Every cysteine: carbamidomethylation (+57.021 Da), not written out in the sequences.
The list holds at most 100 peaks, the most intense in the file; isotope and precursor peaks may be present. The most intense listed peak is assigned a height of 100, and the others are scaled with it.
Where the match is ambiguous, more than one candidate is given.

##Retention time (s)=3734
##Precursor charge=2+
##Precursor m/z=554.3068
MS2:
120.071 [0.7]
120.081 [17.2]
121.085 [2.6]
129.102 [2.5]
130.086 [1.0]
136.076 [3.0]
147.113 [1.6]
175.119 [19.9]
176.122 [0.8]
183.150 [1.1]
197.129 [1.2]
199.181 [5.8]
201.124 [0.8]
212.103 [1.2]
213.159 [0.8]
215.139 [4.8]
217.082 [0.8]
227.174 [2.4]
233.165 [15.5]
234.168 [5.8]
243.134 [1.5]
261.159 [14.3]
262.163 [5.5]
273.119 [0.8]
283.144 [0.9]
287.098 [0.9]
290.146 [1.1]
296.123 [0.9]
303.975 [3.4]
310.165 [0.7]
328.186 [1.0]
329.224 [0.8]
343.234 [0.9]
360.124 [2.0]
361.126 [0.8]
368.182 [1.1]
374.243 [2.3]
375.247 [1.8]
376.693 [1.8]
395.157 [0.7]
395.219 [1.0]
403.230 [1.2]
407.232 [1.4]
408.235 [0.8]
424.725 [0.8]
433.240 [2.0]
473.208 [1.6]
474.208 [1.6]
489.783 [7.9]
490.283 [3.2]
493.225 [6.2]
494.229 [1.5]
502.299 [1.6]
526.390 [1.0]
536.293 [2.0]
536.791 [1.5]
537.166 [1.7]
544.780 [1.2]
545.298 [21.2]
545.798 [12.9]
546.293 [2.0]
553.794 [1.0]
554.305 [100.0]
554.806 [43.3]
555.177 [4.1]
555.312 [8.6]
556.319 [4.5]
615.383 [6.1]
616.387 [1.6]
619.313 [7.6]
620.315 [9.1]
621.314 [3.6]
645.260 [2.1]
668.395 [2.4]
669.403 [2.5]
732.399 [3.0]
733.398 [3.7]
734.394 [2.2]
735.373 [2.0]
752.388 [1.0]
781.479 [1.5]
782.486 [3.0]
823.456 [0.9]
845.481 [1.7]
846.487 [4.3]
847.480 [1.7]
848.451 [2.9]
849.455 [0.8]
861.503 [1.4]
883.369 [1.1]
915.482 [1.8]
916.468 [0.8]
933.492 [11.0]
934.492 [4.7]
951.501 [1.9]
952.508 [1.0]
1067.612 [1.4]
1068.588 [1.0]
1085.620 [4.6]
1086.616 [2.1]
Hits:
* EIIDLVLDR + a sodium ion in place of a proton (+21.982 Da) (site open) | very likely, 90%
Precursor neutral mass: 1106.599 Da
Assignments: parent++ = 554.305, parent++ 13C = 554.806, parent-H2O++ = 545.298, y1 = 175.119, parent-H2O++ 13C = 545.798, b8 = 933.492, parent++ 13C2 = 555.312, y8++ = 489.783, b4 = 493.225, y5 = 615.383, a2 = 215.139, b8 13C = 934.492, y8++ 13C = 490.283, y7-NH3 = 848.451, y6-NH3 = 735.373, y7++ = 433.240, b8-H2O = 915.482, y5 13C = 616.387, y4 = 502.299, b2 = 243.134, b4 13C = 494.229, y3 = 403.230, y2 = 290.146, y6-NH3++ = 368.182, y6 = 752.388, internal VLD = 328.186, y2-NH3 = 273.119, y7-NH3 13C = 849.455, y7-NH3++ = 424.725, y1 13C = 176.122

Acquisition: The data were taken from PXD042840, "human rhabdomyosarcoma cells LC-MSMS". Taxonomy: Homo sapiens. Sample details: strain: RD cell line; EV-A71 strain H; material: cells; medium: DMEM with 2% FBS; treatment: EV-A71 infection + Pien Tze Huang; dose: 20 µg/mL Pien Tze Huang; MOI 0.01; time: 24 h. The peptides come from proteins digested with trypsin. Setup: Q Exactive HF, HCD.